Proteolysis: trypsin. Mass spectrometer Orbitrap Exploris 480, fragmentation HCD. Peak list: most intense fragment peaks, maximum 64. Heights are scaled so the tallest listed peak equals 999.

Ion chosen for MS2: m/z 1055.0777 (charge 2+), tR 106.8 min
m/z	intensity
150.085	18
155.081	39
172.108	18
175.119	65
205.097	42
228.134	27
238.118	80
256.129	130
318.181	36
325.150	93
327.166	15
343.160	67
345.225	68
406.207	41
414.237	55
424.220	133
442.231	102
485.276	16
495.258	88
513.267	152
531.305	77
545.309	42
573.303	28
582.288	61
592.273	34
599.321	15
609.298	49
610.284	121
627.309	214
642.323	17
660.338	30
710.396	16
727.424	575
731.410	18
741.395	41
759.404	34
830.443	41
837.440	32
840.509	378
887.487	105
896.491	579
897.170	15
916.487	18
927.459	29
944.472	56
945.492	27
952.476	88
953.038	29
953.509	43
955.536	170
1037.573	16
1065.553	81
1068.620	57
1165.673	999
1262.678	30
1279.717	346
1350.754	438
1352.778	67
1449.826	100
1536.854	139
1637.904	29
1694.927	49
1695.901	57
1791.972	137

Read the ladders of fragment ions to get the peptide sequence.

The 2+ precursor at m/z 1055.0777 corresponds to a neutral mass of 2108.141 Da.

With water plus a proton (19.018) as the starting point, the y ladder from the C-terminus reads:
y1 175.119: +156.101 = R
y3 345.225: +170.106 = a gap that fits A + V, or G + L/I (order open)
y4 531.305: +186.080 = W
y6 727.424: +196.119 = a gap that fits P + V (order open)
y7 840.509: +113.085 = L/I
y8 955.536: +115.027 = D
y9 1068.620: +113.084 = L/I
y10 1165.673: +97.053 = P
y11 1279.717: +114.044 = N
y12 1350.754: +71.037 = A
y13 1449.826: +99.072 = V
y14 1536.854: +87.028 = S
y15 1637.904: +101.050 = T
y16 1694.927: +57.023 = G
y17 1791.972: +97.045 = P
Difference between MH+ and the last y ion: 317.18 = a gap, not read here

Series: b; read from: N-terminus; start: a proton (1.007):
b2 205.097: +204.090 = a gap that fits F + G (order open)
b3 318.181: +113.084 = L/I
b(n) 573.303: +255.122 = a gap, not read here
b(n) 660.338: +87.035 = S
b(n) 759.404: +99.066 = V
b(n) 830.443: +71.039 = A

Combined: [204.090]LPGTSVANPLDL[196.119]W[170.106]R. These steps give only the mass of each gap. Read L as L or I.

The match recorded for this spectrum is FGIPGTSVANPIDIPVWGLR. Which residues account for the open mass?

204.090 Da is FG, whose residues add up to 204.090.
196.119 Da is PV, whose residues add up to 196.121.
170.106 Da is GL, whose residues add up to 170.106.
Peptide mass: 2108.142 Da (calculated).

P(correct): 0.99
Annotation: y1 (175.12) | y3 (345.23) | y4 (531.31) | y6 (727.42) | y7 (840.51) | y8 (955.54) | y9 (1068.62) | y10 (1165.67) | y11 (1279.72) | y12 (1350.75) | y13 (1449.83) | y14 (1536.85) | y15 (1637.90) | y16 (1694.93) | y17 (1791.97) | y17(2+) (896.49) | y18(2+) (953.04) | b2 (205.10) | b3 (318.18) | b6 (573.30) | b7 (660.34) | b8 (759.40) | b9 (830.44) | y6-NH3 (710.40) | y17-H2O(2+) (887.49) | b7-H2O (642.32) | b8-H2O (741.40) | b10-NH3 (927.46) | a6 (545.31) | a8 (731.41) | int PG (155.08) | int PGT-H2O (238.12) | int PGT (256.13) | int PGTS (343.16) | int PGTSV (442.23) | int PGTSVA (513.27)